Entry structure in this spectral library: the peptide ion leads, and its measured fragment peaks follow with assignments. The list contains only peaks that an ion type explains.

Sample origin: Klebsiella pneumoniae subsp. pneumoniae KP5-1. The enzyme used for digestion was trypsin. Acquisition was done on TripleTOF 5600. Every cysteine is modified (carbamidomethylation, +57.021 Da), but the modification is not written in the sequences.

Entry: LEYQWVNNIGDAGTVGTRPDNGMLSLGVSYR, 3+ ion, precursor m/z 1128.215
<peaks>
1282.63|100.00 y(25)²⁺
1112.04|84.47 y(22)²⁺
1332.15|64.31 y(26)²⁺
1425.20|58.45 y(27)²⁺
819.39|43.14 b(6)
720.32|42.68 b(5)
1026.00|40.62 y(20)²⁺
1225.60|38.06 y(24)²⁺
1160.57|32.64 b(9)
1722.84|31.01 y(16)
292.13|27.83 internal-YQ
1196.60|27.76 y(11)
243.13|27.61 b(2)
1026.52|27.15 y(20)²⁺ M+1
1168.58|24.51 y(23)²⁺
534.25|23.35 b(4)
1408.70|17.76 y(13)
990.50|15.39 y(19)²⁺
1047.50|15.20 b(8)
2831.36|15.17 y(27)-H2O
692.34|13.50 a(5)
1143.54|13.16 b(9)-NH3
1083.53|12.18 y(21)²⁺
406.19|12.03 b(3)
1274.11|11.98 y(25)-NH3²⁺
2959.47|11.79 y(28)-H2O
1489.25|11.41 y(28)²⁺
933.44|11.05 b(7)
1030.46|10.82 b(8)-NH3
478.20|10.06 internal-YQW
1323.64|9.53 y(26)-NH3²⁺
2205.06|8.03 y(22)-H2O
781.40|7.77 y(7)
581.30|7.20 y(5)
1564.79|6.89 y(14)
</peaks>
Est. probability: 99%

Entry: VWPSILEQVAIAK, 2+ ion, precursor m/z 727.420
<peaks>
1168.69|100.00 y(11)
584.85|78.47 y(11)²⁺
286.16|23.86 b(2)
871.50|22.90 y(8)
258.16|22.75 a(2)
758.45|20.89 y(7)
585.36|14.34 y(11)²⁺ M+1
677.89|9.52 y(12)²⁺
1071.65|9.08 y(10)
984.62|6.54 y(9)
501.33|4.99 y(5)
371.22|4.97 y(7)-NH3²⁺
</peaks>
Est. probability: 99%

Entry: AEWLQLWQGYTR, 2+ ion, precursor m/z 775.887
<peaks>
1051.53|100.00 y(8)
810.39|75.66 y(6)
1350.66|53.44 y(10)
1164.60|45.77 y(9)
429.21|22.66 internal-EWL
500.26|22.66 b(4)
496.25|15.55 y(4)
276.17|15.10 y(2)
</peaks>
Est. probability: 99%

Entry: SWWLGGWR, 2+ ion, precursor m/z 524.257
<peaks>
774.39|100.00 y(6)
475.23|32.40 y(4)
588.32|31.25 y(5)
274.12|28.08 b(2)
246.12|17.57 a(2)
460.19|15.72 b(3)
573.27|5.09 b(4)
418.20|3.14 y(3)
387.70|2.74 y(6)²⁺
228.14|2.41 internal-LGG
757.38|2.34 y(6)-NH3
458.21|2.31 y(4)-NH3
432.19|1.97 a(3)
361.20|1.94 y(2)
175.11|1.56 y(1)
571.27|1.26 y(5)-NH3
630.31|1.18 b(5)
960.49|1.15 y(7)
</peaks>
Est. probability: 99%